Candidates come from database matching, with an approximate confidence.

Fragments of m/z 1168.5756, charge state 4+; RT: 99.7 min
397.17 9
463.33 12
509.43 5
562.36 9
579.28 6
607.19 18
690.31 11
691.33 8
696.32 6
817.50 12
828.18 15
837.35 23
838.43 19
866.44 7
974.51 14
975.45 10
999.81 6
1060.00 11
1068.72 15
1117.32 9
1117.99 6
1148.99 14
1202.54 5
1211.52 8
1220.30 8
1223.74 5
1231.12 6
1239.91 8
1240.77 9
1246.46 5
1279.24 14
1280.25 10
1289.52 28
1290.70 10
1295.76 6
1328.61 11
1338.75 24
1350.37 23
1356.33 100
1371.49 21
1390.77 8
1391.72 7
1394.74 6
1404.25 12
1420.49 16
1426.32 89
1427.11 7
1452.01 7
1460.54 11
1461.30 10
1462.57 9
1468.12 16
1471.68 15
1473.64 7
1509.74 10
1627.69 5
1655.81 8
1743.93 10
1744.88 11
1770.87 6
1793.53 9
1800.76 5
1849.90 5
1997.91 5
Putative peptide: [TMT6plex]-S[Phospho]PLPPEEEAK[TMT6plex]DEEEDQTLVNLDTYTSDLHFQVSK[TMT6plex] (99%)
Mods: a TMT 6/10/11-plex tag on the N-terminus, phosphorylation on S1, a TMT 6/10/11-plex tag on K10 and a TMT 6/10/11-plex tag on K34
Formula: C193[13C]12H320N44[15N]3O74P
Calculated mass: 4670.2773 Da
Error: -0.9 ppm
Explained intensity: 35%
Bond coverage: 15 of 33
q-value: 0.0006
Observed mass: 4670.273 Da
Peaks accounted for:
397.17: b1+
463.33: y2+
562.36: y3+
579.28: a3+
607.19: b3+
690.31: y4+
696.32: y10++
817.50: b11-H3PO4++
828.18: y12++
837.35: y5+
866.44: b11++
974.51: y6+
975.45: y6+ 13C
1060.00: b14++
1068.72: b15-H3PO4++
1117.32: b15++
1202.54: y8+
1239.91: b18-H3PO4++
1246.46: b29-H3PO4+++
1289.52: y9+
1290.70: y9+ 13C
1390.77: y10+
1391.72: y10+ 13C
1452.01: b21++
1460.54: b22-H3PO4++
1743.93: b27-H3PO4++
1800.76: b28-H3PO4++

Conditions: The sample was obtained from Homo sapiens. Conditions of this sample: strain: HEK293T; material: cells; extract: phosphopeptide enrichment (Fe-NTA); fraction: 6. Digestion enzyme: trypsin. For these measurements the instrument was Orbitrap Fusion Lumos and fragmentation was done by CID. Fragment tolerance: 0.5 m/z.